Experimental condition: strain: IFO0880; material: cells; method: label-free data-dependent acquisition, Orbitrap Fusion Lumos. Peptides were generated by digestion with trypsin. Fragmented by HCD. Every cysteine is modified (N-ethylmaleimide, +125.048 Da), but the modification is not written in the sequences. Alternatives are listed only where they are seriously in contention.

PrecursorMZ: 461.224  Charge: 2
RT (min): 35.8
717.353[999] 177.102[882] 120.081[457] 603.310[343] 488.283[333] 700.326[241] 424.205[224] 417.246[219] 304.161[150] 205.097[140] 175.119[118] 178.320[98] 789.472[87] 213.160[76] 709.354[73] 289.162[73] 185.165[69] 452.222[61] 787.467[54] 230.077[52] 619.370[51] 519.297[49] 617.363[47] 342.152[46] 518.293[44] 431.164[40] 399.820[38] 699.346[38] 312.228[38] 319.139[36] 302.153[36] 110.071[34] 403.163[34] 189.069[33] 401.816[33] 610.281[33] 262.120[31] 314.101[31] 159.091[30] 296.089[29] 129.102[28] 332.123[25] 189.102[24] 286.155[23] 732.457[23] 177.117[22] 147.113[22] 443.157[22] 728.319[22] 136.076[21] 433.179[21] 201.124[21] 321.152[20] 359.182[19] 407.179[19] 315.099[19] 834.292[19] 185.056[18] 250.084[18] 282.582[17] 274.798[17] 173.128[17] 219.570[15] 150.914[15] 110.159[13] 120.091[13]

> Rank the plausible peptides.
1. GFNDALER	0.99

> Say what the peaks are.
m/z 175.119: y1 +R
m/z 304.161: y2 +E
m/z 417.246: y3 +L
m/z 488.283: y4 +A
m/z 603.310: y5 +D
m/z 717.353: y6 +N
m/z 359.182: y6 2+
m/z 205.097: b2 +GF
m/z 319.139: b3 +N
m/z 699.346: y6-H2O
m/z 700.326: y6-NH3
m/z 424.205: y7-NH3 2+
m/z 177.102: a2
m/z 452.222: p-H2O 2+
m/z 230.077: ND internal
m/z 262.120: FN internal
m/z 120.081: immonium F

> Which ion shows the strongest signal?
The peak at m/z 717.353 belongs to y6, i.e. the last 6 residues (NDALER), charge 1+.